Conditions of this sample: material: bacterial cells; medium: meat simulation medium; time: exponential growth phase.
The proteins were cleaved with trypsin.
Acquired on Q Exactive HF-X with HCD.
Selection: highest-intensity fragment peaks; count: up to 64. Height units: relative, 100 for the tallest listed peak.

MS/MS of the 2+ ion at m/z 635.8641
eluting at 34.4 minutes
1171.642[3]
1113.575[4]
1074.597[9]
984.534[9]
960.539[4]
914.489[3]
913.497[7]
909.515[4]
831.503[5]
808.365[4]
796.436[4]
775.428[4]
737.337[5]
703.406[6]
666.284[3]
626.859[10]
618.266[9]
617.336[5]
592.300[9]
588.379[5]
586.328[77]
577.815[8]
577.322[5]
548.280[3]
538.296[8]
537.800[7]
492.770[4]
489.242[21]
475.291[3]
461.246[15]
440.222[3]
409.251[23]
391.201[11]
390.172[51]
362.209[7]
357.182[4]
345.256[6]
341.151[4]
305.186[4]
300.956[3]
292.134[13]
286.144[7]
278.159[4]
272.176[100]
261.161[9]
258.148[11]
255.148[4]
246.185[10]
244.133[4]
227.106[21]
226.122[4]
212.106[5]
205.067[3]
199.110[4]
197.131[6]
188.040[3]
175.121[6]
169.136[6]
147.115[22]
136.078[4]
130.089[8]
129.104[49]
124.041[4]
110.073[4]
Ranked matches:
- VPNEKDILTNK (prob. 99%)
Modifications: none
Formula: C55H95N15O19
Calculated mass: 1269.6929 Da
Error: +16.3 ppm
Matched intensity: 39%
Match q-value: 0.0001
Neutral mass: 1269.714 Da
Residues the ladder does not order: none
Explained peaks: y1-H2O 129.10, y1-NH3 130.09, y1 147.12, a2 169.14, b2 197.13, y2-NH3 244.13, y2 261.16, internal PNE 341.15, y3 362.21, b4 440.22, y4 475.29, y9 2+ 537.80, y10-H2O 2+ 577.32, y10-NH3 2+ 577.82, y10 2+ 586.33, y5 588.38, precursor-H2O 2+ 626.86, y6 703.41, b7 796.44, y7 831.50, b8 909.52, y8 960.54, y9 1074.60, y10 1171.64